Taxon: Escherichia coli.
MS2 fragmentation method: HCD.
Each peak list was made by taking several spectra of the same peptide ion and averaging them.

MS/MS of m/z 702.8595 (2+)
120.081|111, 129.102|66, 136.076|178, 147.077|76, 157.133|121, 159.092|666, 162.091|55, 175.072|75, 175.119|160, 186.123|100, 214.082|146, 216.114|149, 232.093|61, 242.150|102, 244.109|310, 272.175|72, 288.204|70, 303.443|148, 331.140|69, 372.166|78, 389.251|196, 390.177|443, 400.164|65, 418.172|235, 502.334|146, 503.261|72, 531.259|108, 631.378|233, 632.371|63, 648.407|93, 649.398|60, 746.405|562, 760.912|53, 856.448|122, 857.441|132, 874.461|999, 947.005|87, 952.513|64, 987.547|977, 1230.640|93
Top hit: SSGWLQDEITLR (prob. 0.99)
Elemental formula: C61H97N17O21
Calculated mass: 1403.7045 Da
Intensity explained: 82%
Bonds covered: 10 of 11
Residues whose order the peaks leave open: none
Explained peaks: 874.461 = y7 | 987.547 = y8 | 159.092 = imm(W) | 746.405 = y6 | 390.177 = a4 | 244.109 = int. GW | 418.172 = b4 | 631.378 = y5 | 389.251 = y3 | 175.119 = y1 | 216.114 = int. GW-28 | 214.082 = b3-18 | 502.334 = y4 | 857.441 = y7-17 | 856.448 = y7-18 | 531.259 = b5 | 242.150 = int. LQ | 147.077 = a2 | 175.072 = b2 | 503.261 = a5 | 288.204 = y2 | 331.140 = int. SGW | 400.164 = b4-18 | 632.371 = y5 M+1 | 232.093 = b3